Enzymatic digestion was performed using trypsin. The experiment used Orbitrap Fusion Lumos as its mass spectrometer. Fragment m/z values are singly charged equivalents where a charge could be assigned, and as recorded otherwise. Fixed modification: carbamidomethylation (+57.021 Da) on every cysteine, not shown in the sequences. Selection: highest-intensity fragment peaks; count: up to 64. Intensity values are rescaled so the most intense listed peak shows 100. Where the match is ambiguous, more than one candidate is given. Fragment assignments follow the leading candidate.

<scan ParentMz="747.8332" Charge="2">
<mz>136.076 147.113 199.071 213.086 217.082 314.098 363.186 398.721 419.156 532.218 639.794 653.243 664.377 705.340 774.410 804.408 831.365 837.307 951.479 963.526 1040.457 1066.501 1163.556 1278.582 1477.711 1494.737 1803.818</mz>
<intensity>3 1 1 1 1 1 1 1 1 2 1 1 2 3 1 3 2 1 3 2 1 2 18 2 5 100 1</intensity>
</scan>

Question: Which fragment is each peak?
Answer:
* 147.113 = y1
* 363.186 = y3
* 705.340 = y6
* 804.408 = y7
* 951.479 = y8
* 1066.501 = y9
* 1163.556 = y10
* 1278.582 = y11
* 639.794 = y11++
* 217.082 = b2
* 199.071 = b2-H2O
* 314.098 = b3-H2O

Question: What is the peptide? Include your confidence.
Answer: DTDPDFVNDISEK
Confidence: high

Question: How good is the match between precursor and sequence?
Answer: Theoretical m/z 747.8334; mass error -0.2 ppm.

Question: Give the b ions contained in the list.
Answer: b2.